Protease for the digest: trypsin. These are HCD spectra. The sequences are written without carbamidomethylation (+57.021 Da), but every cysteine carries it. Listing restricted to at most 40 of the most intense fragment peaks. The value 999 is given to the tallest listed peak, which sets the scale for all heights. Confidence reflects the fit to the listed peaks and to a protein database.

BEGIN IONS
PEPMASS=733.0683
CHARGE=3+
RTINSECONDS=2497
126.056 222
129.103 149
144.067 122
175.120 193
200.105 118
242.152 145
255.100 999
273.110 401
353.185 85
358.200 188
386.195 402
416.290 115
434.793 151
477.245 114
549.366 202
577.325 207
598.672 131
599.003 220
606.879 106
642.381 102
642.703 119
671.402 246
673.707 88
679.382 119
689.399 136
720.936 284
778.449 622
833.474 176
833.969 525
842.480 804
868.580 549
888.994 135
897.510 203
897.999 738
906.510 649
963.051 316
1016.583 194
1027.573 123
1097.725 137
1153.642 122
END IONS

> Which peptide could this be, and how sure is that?
#1 (ac)-TELQQDVEDTKPAKVLGKR - almost certain, 99%

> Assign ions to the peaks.
144.067 (b1), 175.120 (y1), 242.152 (internal LQ), 255.100 (b2-H2O), 273.110 (b2), 358.200 (a3), 386.195 (b3), 434.793 (y8++), 549.366 (y10++), 606.879 (y11++), 671.402 (y12++), 720.936 (y13++), 778.449 (y14++), 833.474 (y15-H2O++), 833.969 (y15-NH3++), 842.480 (y15++), 868.580 (y8), 897.510 (y16-H2O++), 897.999 (y16-NH3++), 906.510 (y16++), 963.051 (y17++), 1027.573 (y18++), 1097.725 (y10)